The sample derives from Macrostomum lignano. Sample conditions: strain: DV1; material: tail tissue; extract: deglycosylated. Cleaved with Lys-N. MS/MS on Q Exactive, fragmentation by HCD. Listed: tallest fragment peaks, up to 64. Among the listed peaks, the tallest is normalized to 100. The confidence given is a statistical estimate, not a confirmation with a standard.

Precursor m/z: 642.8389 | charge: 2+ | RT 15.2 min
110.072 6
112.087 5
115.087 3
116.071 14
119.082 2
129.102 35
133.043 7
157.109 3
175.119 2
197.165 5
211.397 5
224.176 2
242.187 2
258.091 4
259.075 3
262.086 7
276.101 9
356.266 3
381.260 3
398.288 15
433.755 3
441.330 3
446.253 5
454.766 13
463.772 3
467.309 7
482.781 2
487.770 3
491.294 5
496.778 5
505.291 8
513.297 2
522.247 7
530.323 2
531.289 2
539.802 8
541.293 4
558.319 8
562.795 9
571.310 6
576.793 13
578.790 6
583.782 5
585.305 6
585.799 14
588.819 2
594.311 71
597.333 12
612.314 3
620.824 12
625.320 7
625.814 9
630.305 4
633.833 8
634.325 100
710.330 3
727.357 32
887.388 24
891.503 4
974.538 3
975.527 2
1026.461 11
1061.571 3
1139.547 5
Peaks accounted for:
- 116.071: y1+ +P
- 276.101: y2+ +C(+57.02)
- 630.305: y5+ +PRT
- 727.357: y6+ +P
- 887.388: y7+ +C(+57.02)
- 522.247: y8++ +R
- 578.790: y9++ +I
- 242.187: b2+ +KI
- 398.288: b3+ +R
- 558.319: b4+ +C(+57.02)
- 454.766: b7++ +PPR
- 505.291: b8++ +T
- 585.305: b9++ +C(+57.02)
- 258.091: y2-H2O+
- 710.330: y6-NH3+
- 1026.461: y8-NH3+
- 1139.547: y9-NH3+
- 224.176: b2-H2O+
- 381.260: b3-NH3+
- 541.293: b4-NH3+
- 891.503: b7-NH3+
- 446.253: b7-NH3++
- 496.778: b8-NH3++
- 576.793: b9-NH3++
- 530.323: a4+
- 633.833: prec-H2O++
- 634.325: prec-NH3++
- 262.086: internal TC(+57.02)
- 112.087: imm R-NH3
- 133.043: imm C(cam)
Candidate sequences:
- KIRC(+57.02)PPRTC(+57.02)P (confidence 0.99)
Theoretical neutral mass: 1283.6591 Da | Precursor error: +3.2 ppm | Cleavages seen: 8 of 9 | Observed mass: 1283.663 Da | Residues whose order the peaks leave open: P6-R7